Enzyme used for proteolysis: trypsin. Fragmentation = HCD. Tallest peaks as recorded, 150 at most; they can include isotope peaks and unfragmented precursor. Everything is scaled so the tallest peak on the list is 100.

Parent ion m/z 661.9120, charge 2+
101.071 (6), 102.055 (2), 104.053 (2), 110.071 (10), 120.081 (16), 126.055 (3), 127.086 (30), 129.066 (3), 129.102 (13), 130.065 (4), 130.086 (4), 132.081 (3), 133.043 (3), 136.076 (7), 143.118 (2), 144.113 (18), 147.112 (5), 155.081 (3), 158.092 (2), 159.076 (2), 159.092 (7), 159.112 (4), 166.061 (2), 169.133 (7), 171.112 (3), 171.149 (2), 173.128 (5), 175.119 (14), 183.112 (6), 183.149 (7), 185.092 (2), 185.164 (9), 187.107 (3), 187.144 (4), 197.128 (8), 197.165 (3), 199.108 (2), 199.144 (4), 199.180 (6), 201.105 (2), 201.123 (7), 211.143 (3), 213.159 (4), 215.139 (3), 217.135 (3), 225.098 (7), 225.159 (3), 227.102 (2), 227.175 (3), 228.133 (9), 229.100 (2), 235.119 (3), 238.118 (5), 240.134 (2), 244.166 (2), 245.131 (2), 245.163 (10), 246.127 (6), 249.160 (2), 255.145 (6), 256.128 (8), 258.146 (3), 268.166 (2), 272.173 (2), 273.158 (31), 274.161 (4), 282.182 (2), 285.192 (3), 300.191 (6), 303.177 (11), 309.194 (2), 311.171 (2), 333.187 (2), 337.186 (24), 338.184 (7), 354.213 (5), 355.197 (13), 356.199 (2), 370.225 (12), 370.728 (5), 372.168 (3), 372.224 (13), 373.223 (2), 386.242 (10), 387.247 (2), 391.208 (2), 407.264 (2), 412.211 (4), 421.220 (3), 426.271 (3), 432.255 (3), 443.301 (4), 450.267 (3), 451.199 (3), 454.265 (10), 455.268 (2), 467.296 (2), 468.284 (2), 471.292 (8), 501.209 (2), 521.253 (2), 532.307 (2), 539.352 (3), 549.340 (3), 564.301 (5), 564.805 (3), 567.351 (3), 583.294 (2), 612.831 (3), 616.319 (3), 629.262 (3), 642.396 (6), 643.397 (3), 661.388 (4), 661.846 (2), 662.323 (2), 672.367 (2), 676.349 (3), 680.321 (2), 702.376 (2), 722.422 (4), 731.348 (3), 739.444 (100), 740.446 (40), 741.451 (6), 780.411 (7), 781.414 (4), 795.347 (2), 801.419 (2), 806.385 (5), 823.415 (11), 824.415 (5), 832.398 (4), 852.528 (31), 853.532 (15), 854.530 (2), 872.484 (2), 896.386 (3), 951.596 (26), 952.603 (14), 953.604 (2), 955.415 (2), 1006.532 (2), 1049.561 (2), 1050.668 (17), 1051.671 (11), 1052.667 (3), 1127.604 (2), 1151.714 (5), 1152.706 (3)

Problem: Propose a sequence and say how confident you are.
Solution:
1. [+43.0058]-KTVVLPPIVASR (near certain)

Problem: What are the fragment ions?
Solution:
739.444 y7
740.446 y7 M+1
273.158 b2
852.528 y8
951.596 y9
144.113 a1
1050.668 y10
853.532 y8 M+1
952.603 y9 M+1
175.119 y1
372.224 b3
355.197 b3-17
370.225 y7^2
1051.671 y10 M+1
245.163 a2
454.265 b4-17
185.164 internal-VL-28
471.292 b4
256.128 b2-17
183.149 internal-LP-28
201.123 internal-TV
255.145 b2-18
183.112 internal-TV-18
741.451 y7 M+2
642.396 y6
300.191 internal-TVV
354.213 b3-18
1151.714 y11
173.128 internal-TV-28
370.728 y7^2 M+1
213.159 internal-VL
274.161 b2 M+1
199.144 internal-VV
722.422 y7-17
171.112 internal-VA
211.143 internal-LP
643.397 y6 M+1
258.146 internal-VAS
1052.667 y10 M+2
567.351 b5-17
432.255 y4
455.268 b4-17 M+1
159.076 internal-AS
171.149 internal-VV-28
854.530 y8 M+2
143.118 internal-VA-28
953.604 y9 M+2
467.296 y9-18^2
407.264 internal-VLPP
356.199 b3-17 M+1
333.187 y3
158.092 y1-17
468.284 internal-PIVAS
282.182 internal-TVV-18
240.134 internal-VAS-18

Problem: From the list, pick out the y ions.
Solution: y1, y3, y4, y6, y7, y8, y9, y10 and y11.